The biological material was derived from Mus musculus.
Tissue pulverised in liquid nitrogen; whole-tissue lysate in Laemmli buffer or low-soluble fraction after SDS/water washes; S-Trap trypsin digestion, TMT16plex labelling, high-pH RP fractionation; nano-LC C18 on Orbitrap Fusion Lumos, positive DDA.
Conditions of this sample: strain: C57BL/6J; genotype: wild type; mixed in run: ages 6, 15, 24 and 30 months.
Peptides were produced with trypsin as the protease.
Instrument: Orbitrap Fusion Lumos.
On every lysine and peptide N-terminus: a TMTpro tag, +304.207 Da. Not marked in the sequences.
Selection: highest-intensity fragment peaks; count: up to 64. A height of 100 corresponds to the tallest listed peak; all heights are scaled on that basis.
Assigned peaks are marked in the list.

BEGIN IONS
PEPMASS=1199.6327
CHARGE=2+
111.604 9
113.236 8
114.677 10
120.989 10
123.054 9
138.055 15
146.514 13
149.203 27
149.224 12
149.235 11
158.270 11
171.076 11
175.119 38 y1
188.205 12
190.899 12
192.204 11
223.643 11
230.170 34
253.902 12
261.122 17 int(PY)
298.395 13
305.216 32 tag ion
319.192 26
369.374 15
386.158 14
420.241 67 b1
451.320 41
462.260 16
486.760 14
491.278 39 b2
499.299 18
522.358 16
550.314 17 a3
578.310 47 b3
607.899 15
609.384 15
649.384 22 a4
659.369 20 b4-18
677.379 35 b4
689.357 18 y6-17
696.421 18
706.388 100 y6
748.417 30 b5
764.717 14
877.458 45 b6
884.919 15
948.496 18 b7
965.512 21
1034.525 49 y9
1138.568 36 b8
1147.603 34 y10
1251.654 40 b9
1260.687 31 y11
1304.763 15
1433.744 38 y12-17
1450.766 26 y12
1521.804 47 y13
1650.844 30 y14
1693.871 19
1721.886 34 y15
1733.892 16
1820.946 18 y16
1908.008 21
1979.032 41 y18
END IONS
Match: DASVAEAW[Trp->Kynurenin]LIAQEPYLASR
Conf.: 0.90
Mods: oxidation to kynurenine on W8 | Formula: C101[13C]7H169N25[15N]2O34 | Calculated mass: 2397.2501 Da | Mass error: +0.3 ppm | Bond coverage: 12 of 18 | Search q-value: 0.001 | From protein: Spectrin beta chain, erythrocytic (Sptb, P15508) | Position in protein: 2008-2026 | Measured neutral mass: 2397.251 Da